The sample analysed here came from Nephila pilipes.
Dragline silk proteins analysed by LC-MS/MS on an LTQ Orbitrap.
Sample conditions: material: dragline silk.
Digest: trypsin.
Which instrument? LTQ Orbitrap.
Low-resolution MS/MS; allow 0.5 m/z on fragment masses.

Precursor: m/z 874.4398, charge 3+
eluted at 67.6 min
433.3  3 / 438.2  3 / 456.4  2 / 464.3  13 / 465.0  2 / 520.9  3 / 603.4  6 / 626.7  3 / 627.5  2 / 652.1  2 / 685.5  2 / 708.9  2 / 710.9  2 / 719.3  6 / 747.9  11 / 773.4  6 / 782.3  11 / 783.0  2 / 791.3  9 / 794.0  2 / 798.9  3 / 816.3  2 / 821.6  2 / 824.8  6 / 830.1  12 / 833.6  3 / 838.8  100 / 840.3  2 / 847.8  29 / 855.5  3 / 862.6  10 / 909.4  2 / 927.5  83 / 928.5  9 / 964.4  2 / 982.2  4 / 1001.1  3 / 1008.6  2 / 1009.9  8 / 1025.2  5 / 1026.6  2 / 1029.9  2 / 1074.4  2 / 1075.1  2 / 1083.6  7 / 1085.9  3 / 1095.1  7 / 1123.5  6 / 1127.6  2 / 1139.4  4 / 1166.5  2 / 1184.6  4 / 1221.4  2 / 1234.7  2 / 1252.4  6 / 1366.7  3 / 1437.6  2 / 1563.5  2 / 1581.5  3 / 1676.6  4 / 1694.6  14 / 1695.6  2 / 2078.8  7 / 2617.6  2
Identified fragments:
433.3,y(5)
438.2,b(7)-H2O
464.3,y(11)++
520.9,y(12)++
603.4,y(7)
626.7,b(17)++
719.3,b(20)++
747.9,b(21)++
773.4,y(9)
782.3,b(22)-H2O++
791.3,b(22)++
798.9,y(19)++
830.1,y(10)
838.8,b(23)-H2O++
847.8,b(23)++
927.5,y(11)
928.5,y(11) isotope
1001.1,b(27)-H2O++
1009.9,b(27)++
1025.2,b(15)
1026.6,y(25)++
1083.6,y(27)++
1085.9,b(29)-H2O++
1095.1,b(29)++
1123.5,b(30)++
1127.6,y(13)
1139.4,b(16)
1184.6,y(14)
1252.4,b(17)
1366.7,b(19)
1437.6,b(20)
1581.5,b(22)
1676.6,b(23)-H2O
1694.6,b(23)
1695.6,b(23) isotope
Proposed sequence: GGGGGGIGGNGGGGINLGGAGSLPGGLGLGDGGK
Estimated probability: 90%
Error: +0.8 ppm
Share of listed intensity explained: 83%
Cleavages seen: 15 of 33
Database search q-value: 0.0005
Protein: Uncharacterized protein (NPIL_72651, A0A8X6JY26)
Position in protein: 296-329
Precursor neutral mass: 2620.298 Da